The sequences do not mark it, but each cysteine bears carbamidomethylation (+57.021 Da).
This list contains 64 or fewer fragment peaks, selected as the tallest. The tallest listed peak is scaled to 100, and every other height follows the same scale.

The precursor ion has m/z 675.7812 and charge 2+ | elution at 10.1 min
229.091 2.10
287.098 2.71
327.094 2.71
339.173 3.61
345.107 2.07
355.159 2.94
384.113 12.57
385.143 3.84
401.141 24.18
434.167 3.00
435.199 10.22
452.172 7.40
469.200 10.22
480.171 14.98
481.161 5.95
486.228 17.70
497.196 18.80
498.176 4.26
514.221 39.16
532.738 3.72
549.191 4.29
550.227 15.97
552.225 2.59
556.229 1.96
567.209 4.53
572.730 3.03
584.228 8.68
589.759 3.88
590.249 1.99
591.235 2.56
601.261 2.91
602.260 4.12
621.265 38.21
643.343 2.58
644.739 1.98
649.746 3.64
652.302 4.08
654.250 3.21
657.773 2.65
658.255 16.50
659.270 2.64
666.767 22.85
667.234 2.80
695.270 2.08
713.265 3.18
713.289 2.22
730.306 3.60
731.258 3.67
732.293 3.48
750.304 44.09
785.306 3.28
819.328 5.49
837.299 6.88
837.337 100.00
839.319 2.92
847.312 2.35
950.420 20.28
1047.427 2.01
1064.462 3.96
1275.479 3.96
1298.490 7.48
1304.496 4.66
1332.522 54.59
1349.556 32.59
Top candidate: GDNNLSEADMER 0.99
Mods: none
Mass error: -2.9 ppm
Cleavages seen: 8 of 11
Protein's organism: Akkermansia muciniphila
Order not fixed by the main ion series: G1-D2, M10-R12
Interpreted peaks:
229.091 2.10 [internal NN]
287.098 2.71 [b3]
327.094 2.71 [none]
339.173 3.61 [none]
345.107 2.07 [none]
355.159 2.94 [none]
384.113 12.57 [b4-NH3]
385.143 3.84 [none]
401.141 24.18 [b4]
434.167 3.00 [none]
435.199 10.22 [y3]
452.172 7.40 [none]
469.200 10.22 [none]
480.171 14.98 [none]
481.161 5.95 [none]
486.228 17.70 [a5]
497.196 18.80 [b5-NH3]
498.176 4.26 [none]
514.221 39.16 [b5]
532.738 3.72 [y9^2+]
549.191 4.29 [none]
550.227 15.97 [y4]
552.225 2.59 [none]
556.229 1.96 [none]
567.209 4.53 [none]
572.730 3.03 [none]
584.228 8.68 [b6-NH3]
589.759 3.88 [y10^2+]
590.249 1.99 [none]
591.235 2.56 [none]
601.261 2.91 [b6]
602.260 4.12 [none]
621.265 38.21 [y5]
643.343 2.58 [none]
644.739 1.98 [none]
649.746 3.64 [none]
652.302 4.08 [none]
654.250 3.21 [none]
657.773 2.65 [none]
658.255 16.50 [none]
659.270 2.64 [none]
666.767 22.85 [p-H2O^2+]
667.234 2.80 [none]
695.270 2.08 [none]
713.265 3.18 [b7-NH3]
713.289 2.22 [none]
730.306 3.60 [b7]
731.258 3.67 [none]
732.293 3.48 [y6-H2O]
750.304 44.09 [y6]
785.306 3.28 [none]
819.328 5.49 [y7-H2O]
837.299 6.88 [none]
837.337 100.00 [y7]
839.319 2.92 [none]
847.312 2.35 [none]
950.420 20.28 [y8]
1047.427 2.01 [y9-NH3]
1064.462 3.96 [y9]
1275.479 3.96 [none]
1298.490 7.48 [none]
1304.496 4.66 [none]
1332.522 54.59 [none]
1349.556 32.59 [none]

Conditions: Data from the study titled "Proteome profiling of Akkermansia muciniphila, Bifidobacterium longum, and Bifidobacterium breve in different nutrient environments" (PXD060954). Organism of origin: Akkermansia muciniphila ATCC BAA-835. Sample details: strain: ATCC BAA-835; treatment: monoculture; medium: BHI base medium; material: cell pellet; time: 24 h. Digestion of the proteins employed trypsin. The instrument used was timsTOF Pro.